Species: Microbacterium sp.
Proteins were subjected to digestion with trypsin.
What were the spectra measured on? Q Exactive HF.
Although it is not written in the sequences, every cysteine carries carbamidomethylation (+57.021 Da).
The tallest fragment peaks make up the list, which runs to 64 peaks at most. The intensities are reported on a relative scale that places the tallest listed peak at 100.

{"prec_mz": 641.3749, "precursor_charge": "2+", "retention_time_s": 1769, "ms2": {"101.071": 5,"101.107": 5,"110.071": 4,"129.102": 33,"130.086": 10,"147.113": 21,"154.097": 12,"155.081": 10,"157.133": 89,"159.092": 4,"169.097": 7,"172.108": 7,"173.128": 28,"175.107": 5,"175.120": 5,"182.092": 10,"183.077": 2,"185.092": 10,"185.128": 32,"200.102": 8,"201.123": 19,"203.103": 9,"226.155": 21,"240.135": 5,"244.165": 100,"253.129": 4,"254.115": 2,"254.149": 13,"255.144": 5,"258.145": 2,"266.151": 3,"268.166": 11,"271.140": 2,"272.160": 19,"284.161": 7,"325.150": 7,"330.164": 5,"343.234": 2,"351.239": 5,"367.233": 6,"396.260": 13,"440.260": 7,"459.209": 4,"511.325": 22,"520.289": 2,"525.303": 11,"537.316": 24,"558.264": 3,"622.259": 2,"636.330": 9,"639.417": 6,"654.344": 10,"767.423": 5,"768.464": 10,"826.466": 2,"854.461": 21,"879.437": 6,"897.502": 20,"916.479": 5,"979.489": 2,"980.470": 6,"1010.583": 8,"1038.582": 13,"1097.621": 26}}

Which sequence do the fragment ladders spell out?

The 2+ precursor ion, m/z 641.3749, has neutral mass 1280.735 Da.

y ladder (C-terminus first), start = water + proton (19.018):
y1 147.113: +128.095 = K
y2 244.165: +97.052 = P
y3 343.234: +99.069 = V
y5 511.325: +168.091 = a gap that could be A + P
y6 639.417: +128.092 = K
y7 768.464: +129.047 = E
y8 897.502: +129.038 = E
y9 1010.583: +113.081 = L/I
y10 1097.621: +87.038 = S
Going from the last y ion to the whole peptide (MH+): 184.12 = a gap that could be A + L/I

b ladder, read from the N-terminal end, beginning with a proton (1.007):
b2 185.128: +184.121 = a gap that could be A + L/I
b3 272.160: +87.032 = S
b? 1038.582: +766.422 = residues not identified by this step
Beyond the last b ion, up to the whole peptide (MH+, less water): 225.15 = a gap that could be K + P

So far the sequence reads [gap 184.121]SLEEK[gap 168.091]VPK, with masses in place of the unread parts. Read L as L or I.

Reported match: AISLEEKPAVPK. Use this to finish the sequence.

AI weighs 184.121, for the gap of 184.121.
PA weighs 168.090, for the gap of 168.091.
Total: 1280.734 Da calculated, 1280.735 Da from the precursor.

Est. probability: 0.99
Assignments:
101.107,immonium K
129.102,y1-H2O
130.086,y1-NH3
147.113,y1
157.133,a2
169.097,int PA
173.128,int IS-CO
185.128,b2
201.123,int IS
226.155,y2-H2O
240.135,int EK-H2O
244.165,y2
254.149,b3-H2O
258.145,int EK
268.166,int PAV
272.160,b3
330.164,int SLE
343.234,y3
367.233,b4-H2O
396.260,y4-H2O
459.209,int SLEE
511.325,y5
639.417,y6
768.464,y7
897.502,y8
1010.583,y9
1038.582,b10
1097.621,y10